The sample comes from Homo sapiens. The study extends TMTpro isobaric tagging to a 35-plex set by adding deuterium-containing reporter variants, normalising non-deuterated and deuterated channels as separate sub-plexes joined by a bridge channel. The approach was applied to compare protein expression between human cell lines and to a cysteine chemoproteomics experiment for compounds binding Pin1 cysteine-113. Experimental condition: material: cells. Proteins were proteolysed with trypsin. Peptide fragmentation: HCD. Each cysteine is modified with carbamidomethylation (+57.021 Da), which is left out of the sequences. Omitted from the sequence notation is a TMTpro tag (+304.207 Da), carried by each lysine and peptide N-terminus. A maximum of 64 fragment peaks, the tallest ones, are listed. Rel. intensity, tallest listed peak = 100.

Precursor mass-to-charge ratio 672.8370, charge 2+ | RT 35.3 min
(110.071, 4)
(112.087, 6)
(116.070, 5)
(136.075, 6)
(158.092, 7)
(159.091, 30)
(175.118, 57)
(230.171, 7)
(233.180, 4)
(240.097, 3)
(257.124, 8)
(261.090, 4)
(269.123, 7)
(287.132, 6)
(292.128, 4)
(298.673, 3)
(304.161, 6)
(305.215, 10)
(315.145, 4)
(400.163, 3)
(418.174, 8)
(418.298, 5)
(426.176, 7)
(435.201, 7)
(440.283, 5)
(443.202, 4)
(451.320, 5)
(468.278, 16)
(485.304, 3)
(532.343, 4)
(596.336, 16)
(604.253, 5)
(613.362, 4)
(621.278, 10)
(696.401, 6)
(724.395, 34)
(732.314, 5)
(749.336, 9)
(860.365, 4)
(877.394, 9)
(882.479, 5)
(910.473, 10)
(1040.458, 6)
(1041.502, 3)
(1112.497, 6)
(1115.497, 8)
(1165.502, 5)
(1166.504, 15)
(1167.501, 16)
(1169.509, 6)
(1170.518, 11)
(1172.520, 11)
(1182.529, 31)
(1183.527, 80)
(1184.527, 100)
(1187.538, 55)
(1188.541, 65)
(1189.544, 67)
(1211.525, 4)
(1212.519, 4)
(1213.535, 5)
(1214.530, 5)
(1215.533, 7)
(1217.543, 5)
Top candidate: YQQWMER (0.99)
PTMs: only the fixed ones; Chemical formula: C54[13C]7H90N14[15N]2O16S; Monoisotopic mass: 1343.6617 Da; Precursor mass error: -1.7 ppm; Matched intensity: 32%; Bond coverage: 6 of 6; Source protein: Zinc phosphodiesterase ELAC protein 2 (ELAC2, Q9BQ52); Residues: 354-360; Taxon: Homo sapiens; Neutral mass: 1343.659 Da; Order not fixed by the main ion series: none
Ions assigned:
* 175.118 = y1
* 724.395 = b3
* 159.091 = imm. W
* 468.278 = b1
* 596.336 = b2
* 621.278 = y4
* 305.215 = cleaved tag
* 910.473 = b4
* 877.394 = y6
* 749.336 = y5
* 418.174 = y3-NH3
* 158.092 = y1-NH3
* 435.201 = y3
* 287.132 = y2-NH3
* 112.087 = imm. R-NH3
* 696.401 = a3
* 304.161 = y2
* 136.075 = imm. Y
* 604.253 = y4-NH3
* 440.283 = a1
* 882.479 = a4
* 732.314 = y5-NH3
* 860.365 = y6-NH3
* 443.202 = int(QQW)
* 1041.502 = b5